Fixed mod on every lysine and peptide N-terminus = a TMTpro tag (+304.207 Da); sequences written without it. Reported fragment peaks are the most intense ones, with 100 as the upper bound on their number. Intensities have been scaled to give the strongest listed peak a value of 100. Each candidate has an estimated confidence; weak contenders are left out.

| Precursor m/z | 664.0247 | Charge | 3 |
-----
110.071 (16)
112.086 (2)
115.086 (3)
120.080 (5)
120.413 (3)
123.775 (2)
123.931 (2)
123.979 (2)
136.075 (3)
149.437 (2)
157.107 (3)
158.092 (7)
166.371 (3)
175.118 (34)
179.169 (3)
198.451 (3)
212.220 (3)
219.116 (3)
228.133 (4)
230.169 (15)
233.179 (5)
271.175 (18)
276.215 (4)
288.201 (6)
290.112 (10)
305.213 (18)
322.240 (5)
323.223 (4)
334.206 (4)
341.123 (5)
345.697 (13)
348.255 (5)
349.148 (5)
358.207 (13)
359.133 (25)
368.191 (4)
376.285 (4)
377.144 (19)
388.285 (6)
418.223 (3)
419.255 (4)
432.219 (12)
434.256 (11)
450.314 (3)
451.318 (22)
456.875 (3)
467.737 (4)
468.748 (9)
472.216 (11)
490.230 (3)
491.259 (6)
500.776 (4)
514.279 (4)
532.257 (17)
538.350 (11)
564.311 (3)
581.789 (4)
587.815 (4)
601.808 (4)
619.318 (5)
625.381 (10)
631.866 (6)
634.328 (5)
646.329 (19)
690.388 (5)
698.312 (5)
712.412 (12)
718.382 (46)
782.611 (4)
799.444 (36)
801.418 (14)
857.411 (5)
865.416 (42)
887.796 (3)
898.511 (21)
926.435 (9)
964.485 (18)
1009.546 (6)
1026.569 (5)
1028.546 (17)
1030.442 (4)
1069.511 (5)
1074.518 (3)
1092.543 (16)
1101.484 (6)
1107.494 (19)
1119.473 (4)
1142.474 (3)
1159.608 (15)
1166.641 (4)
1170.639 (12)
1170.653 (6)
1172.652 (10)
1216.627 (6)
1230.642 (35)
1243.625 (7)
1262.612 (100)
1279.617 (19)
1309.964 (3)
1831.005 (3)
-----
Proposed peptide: EFHM[Oxidation]VQVSSSSK
Confidence: confident
Runners-up: none found
Modifications: oxidation on M4
Elemental formula: C74[13C]14H142N18[15N]4O27S
Intensity explained: 33%
Backbone bonds with an ion: 10 of 11
Protein match: Trafficking protein particle complex 8 (Trappc8, A0A286YCX6)
Taxon: Mus musculus
Residues the ladder does not order: F2-H3
Interpreted peaks: y1 = 451.318 | y2 = 538.350 | y3 = 625.381 | y4 = 712.412 | y5 = 799.444 | y6 = 898.511 | y7 = 1026.569 | b1 = 434.256 | b3 = 718.382 | b4 = 865.416 | b5 = 964.485 | b6 = 1092.543 | y7-17 = 1009.546 | b4-64 = 801.418 | b6-64 = 1028.546 | a3 = 690.388 | immonium H = 110.071 | immonium F = 120.080 | whole tag = 305.213

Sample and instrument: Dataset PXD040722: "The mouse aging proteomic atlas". The sample under study is from Mus musculus. Protein digestion was performed with trypsin. Spectrometer: Orbitrap Fusion Lumos.